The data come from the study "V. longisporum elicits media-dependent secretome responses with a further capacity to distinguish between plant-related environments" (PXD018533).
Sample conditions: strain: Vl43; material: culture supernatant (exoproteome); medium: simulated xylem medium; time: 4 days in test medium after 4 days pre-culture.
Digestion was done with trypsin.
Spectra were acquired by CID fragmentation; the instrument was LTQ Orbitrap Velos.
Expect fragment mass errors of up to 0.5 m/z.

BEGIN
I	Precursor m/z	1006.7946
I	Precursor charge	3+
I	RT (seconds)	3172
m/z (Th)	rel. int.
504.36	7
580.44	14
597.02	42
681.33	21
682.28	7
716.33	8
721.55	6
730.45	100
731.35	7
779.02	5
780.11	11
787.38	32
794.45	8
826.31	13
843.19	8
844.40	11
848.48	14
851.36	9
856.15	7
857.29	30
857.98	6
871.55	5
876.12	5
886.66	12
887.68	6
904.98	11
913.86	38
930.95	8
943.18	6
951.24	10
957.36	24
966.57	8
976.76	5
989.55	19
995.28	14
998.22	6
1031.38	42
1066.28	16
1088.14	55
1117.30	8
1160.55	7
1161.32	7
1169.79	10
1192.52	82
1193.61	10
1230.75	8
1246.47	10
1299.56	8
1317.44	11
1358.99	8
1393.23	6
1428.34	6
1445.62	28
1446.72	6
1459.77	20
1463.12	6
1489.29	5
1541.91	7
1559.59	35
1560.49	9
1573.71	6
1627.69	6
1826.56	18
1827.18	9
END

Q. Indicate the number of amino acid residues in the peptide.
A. 29 residues long.

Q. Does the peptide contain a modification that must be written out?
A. Yes, carbamidomethylation on C11 and carbamidomethylation on C25.

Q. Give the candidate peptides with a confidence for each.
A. LSGDDADGLLC[Carbamidomethyl]EAQNPGLPSDVITC[Carbamidomethyl]GESK
Reliability: 99%

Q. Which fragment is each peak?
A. 730.45 = y14^2+ | 1192.52 = y11 | 1088.14 = y20^2+ | 1031.38 = y19^2+ | 597.02 = y11^2+ | 913.86 = b18^2+ | 1559.59 = b15 | 787.38 = y15^2+ | 857.29 = b17^2+ | 1445.62 = b14 | 957.36 = b10 | 681.33 = y6 | 1459.77 = y14 | 580.44 = y5 | 848.48 = b17-H2O^2+ | 826.31 = b9-H2O | 904.98 = b18-H2O^2+ | 1317.44 = b13 | 844.40 = b9 | 1246.47 = b12 | 951.24 = y18^2+ | 1193.61 = y11 isotope | 1169.79 = b23^2+ | 851.36 = y16^2+ | 1560.49 = b15 isotope | 1117.30 = b11 | 1299.56 = b13-H2O | 794.45 = y7 | 1230.75 = y23^2+ | 1160.55 = b23-H2O^2+ | 682.28 = y6 isotope | 1446.72 = b14 isotope | 721.55 = y14-H2O^2+ | 1573.71 = y15 | 1393.23 = b27^2+